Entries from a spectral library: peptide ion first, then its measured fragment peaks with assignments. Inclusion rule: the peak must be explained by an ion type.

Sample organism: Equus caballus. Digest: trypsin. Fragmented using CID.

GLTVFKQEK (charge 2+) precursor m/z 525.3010
903.481 Th, 218 = b8
879.504 Th, 184 = y7
778.441 Th, 320 = y6
679.381 Th, 263 = y5
516.794 Th, 169 = p-17^2
440.249 Th, 495 = y7^2
353.222 Th, 334 = b4-18
254.150 Th, 412 = b3-18
171.113 Th, 784 = b2
86.095 Th, 305 = immonium L/I
72.080 Th, 999 = immonium V
Estimated probability: 0.95

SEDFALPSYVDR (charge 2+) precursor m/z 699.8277
1182.574 Th, 93 = y10
920.488 Th, 117 = y8
849.444 Th, 316 = y7
736.361 Th, 999 = y6
663.295 Th, 106 = b6
645.282 Th, 153 = b6-18
550.212 Th, 386 = b5
532.203 Th, 188 = b5-18
479.172 Th, 49 = b4
447.220 Th, 68 = internal DFAL
334.137 Th, 244 = internal DFA
332.108 Th, 262 = b3
217.079 Th, 379 = b2
189.085 Th, 142 = a2
175.119 Th, 49 = y1
86.095 Th, 147 = immonium L/I
70.064 Th, 54 = immonium P
Estimated probability: 0.99

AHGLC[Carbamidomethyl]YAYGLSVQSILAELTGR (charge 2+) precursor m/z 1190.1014
1677.927 Th, 248 = y16
1606.874 Th, 634 = y15
1507.707 Th, 342 = b14
1443.820 Th, 523 = y14
1386.786 Th, 336 = y13
1193.528 Th, 327 = b11
1181.605 Th, 603 = p-17^2
1106.504 Th, 277 = b10
959.539 Th, 462 = y9
936.386 Th, 334 = b8
646.344 Th, 326 = y6
575.309 Th, 593 = y5
379.204 Th, 460 = b4
266.124 Th, 999 = b3
209.102 Th, 351 = b2
Estimated probability: 0.99

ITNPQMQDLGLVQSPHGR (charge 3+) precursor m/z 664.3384
950.516 Th, 163 = y9
939.465 Th, 68 = y17^2
888.937 Th, 227 = y16^2
831.918 Th, 543 = y15^2
780.403 Th, 167 = y7
774.879 Th, 117 = y14-17^2
681.344 Th, 212 = y6
554.945 Th, 307 = y15^3
554.293 Th, 97 = b5
466.246 Th, 117 = y4
329.180 Th, 253 = b3
311.169 Th, 313 = b3-18
277.151 Th, 82 = y5^2
226.118 Th, 117 = internal PQ
215.138 Th, 314 = b2
187.143 Th, 150 = a2
87.054 Th, 425 = immonium N
86.096 Th, 999 = immonium L/I
70.064 Th, 149 = immonium P
Estimated probability: 0.99